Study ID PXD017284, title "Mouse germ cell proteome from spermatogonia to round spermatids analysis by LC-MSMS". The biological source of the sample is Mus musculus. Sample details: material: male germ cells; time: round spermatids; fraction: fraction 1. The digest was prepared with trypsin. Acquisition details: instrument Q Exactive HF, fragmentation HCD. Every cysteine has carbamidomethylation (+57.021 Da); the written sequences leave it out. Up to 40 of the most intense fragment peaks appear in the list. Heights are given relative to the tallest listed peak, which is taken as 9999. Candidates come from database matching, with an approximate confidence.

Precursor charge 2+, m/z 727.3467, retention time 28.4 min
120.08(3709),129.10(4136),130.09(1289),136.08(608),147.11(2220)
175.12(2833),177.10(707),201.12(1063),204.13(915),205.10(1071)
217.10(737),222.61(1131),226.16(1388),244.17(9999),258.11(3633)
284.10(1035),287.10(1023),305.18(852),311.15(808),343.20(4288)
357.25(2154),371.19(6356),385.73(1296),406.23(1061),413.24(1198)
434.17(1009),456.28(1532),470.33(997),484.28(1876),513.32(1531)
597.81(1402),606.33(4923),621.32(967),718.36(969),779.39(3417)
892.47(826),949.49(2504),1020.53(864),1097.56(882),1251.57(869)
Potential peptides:
  FGGGDAGLGTSQTTGK 99%
Formula: C60H96N18O24
Precursor mass error: -3.9 ppm
Bonds covered: 10 of 15
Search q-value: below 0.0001
Assignments:
120.08(3709) (F immonium),129.10(4136) (y_1-H2O+),130.09(1289) (y_1-NH3+),136.08(608) (?),147.11(2220) (y_1+)
175.12(2833) (?),177.10(707) (a_2+),201.12(1063) (?),204.13(915) (y_2+),205.10(1071) (b_2+)
217.10(737) (?),222.61(1131) (?),226.16(1388) (?),244.17(9999) (?),258.11(3633) (?)
284.10(1035) (?),287.10(1023) (internal GGGD),305.18(852) (y_3+),311.15(808) (?),343.20(4288) (?)
357.25(2154) (?),371.19(6356) (?),385.73(1296) (?),406.23(1061) (y_4+),413.24(1198) (?)
434.17(1009) (b_5+),456.28(1532) (?),470.33(997) (?),484.28(1876) (?),513.32(1531) (?)
597.81(1402) (?),606.33(4923) (?),621.32(967) (y_6+),718.36(969) (?),779.39(3417) (y_8+)
892.47(826) (y_9+),949.49(2504) (y_10+),1020.53(864) (y_11+),1097.56(882) (?),1251.57(869) (?)